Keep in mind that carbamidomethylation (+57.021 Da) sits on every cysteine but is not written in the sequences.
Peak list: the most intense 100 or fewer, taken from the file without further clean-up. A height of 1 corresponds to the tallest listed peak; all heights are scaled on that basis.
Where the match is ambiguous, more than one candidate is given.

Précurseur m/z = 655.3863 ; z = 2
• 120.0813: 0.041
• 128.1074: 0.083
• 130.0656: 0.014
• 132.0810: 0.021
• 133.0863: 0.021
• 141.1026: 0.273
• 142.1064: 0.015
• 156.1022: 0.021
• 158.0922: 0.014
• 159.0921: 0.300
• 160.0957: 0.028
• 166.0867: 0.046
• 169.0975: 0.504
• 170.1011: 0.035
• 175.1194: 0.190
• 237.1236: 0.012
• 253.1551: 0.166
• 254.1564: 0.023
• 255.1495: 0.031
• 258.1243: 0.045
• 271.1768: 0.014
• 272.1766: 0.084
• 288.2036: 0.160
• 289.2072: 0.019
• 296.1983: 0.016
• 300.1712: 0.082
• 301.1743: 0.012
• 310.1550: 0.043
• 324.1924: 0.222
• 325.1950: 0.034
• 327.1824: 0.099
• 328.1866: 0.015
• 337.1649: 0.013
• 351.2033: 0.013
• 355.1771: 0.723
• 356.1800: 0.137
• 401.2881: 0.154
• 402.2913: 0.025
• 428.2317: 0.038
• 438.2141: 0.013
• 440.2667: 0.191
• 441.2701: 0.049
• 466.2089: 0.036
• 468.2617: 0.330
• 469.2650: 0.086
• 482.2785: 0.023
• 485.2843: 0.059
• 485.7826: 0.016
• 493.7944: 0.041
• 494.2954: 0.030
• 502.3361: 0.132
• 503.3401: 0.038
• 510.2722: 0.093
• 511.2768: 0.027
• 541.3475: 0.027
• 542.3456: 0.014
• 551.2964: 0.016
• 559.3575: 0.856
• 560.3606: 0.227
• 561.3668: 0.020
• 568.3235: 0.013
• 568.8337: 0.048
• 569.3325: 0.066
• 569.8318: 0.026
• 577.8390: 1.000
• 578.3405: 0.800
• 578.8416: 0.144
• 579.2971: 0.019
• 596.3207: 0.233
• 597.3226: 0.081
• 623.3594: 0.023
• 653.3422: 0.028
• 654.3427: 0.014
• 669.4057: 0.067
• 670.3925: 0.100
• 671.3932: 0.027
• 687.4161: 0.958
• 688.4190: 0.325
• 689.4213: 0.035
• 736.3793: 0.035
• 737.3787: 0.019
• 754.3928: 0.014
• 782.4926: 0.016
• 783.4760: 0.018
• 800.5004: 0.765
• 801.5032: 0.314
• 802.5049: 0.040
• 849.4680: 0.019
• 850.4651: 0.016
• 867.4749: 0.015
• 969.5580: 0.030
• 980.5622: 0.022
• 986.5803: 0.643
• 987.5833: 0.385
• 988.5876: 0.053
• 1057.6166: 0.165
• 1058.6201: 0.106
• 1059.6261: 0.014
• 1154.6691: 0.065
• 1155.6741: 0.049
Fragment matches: 577.8390 [y(10)^2+], 687.4161 [y(6)], 559.3575 [y(5)], 578.3405 [y(10)^2+ iso1], 800.5004 [y(7)], 355.1771 [int. PAW], 986.5803 [y(8)], 169.0975 [int. PA], 987.5833 [y(8) iso1], 468.2617 [int. PAWL], 688.4190 [y(6) iso1], 801.5032 [y(7) iso1], 159.0921 [Imm-W], 141.1026 [int. PA-28], 596.3207 [int. PAWLQ], 560.3606 [y(5) iso1], 324.1924 [b(3)], 175.1194 [y(1)], 253.1551 [b(2)], 1057.6166 [y(9)], 288.2036 [y(2)], 401.2881 [y(3)], 578.8416 [y(10)^2+ iso2], 356.1800 [int. PAW iso1], 502.3361 [y(4)], 1058.6201 [y(9) iso1], 670.3925 [y(6)-17], 510.2722 [b(4)], 469.2650 [int. PAWL iso1], 272.1766 [int. WL-28], 128.1074 [a(1)], 300.1712 [int. WL], 597.3226 [int. PAWLQ iso1], 669.4057 [y(6)-18], 569.3325 [y(10)-18^2+ iso1], 1154.6691 [y(10)], 485.2843 [y(8)-17^2+], 988.5876 [y(8) iso2], 1155.6741 [y(10) iso1], 568.8337 [y(10)-18^2+], 258.1243 [int. AW], 493.7944 [y(8)^2+], 802.5049 [y(7) iso2], 503.3401 [y(4) iso1], 428.2317 [int. WLQ], 689.4213 [y(6) iso2], 170.1011 [int. PA iso1], 325.1950 [b(3) iso1], 494.2954 [y(8)^2+ iso1], 969.5580 [y(8)-17], 160.0957 [Imm-W iso1], 653.3422 [int. PAWLQG], 671.3932 [y(6)-17 iso1], 511.2768 [b(4) iso1], 541.3475 [y(5)-18], 569.8318 [y(10)-18^2+ iso2], 402.2913 [y(3) iso1], 254.1564 [b(2) iso1], 482.2785 [a(4)], 623.3594 [b(5)], 156.1022 [b(1)], 561.3668 [y(5) iso2], 289.2072 [y(2) iso1], 783.4760 [y(7)-17], 485.7826 [y(8)-17^2+ iso1], 296.1983 [a(3)], 782.4926 [y(7)-18], 142.1064 [int. PA-28 iso1], 158.0922 [y(1)-17], 1059.6261 [y(9) iso2], 542.3456 [y(5)-18 iso1], 654.3427 [int. PAWLQG iso1], 271.1768 [y(2)-17], 301.1743 [int. WL iso1]
Match: (+42.01)-IPAWLQGTLLR, 99%
Chemical formula: C62H100N16O15; Calculated mass: 1308.7554 Da; Precursor error: +2.0 ppm; Protein match: Beta,beta-carotene 15,15'-dioxygenase (BCO1, Q9HAY6); Protein positions: 24-34

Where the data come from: Organism of origin: Homo sapiens. Protein cleavage by trypsin. How were the ions fragmented? By HCD.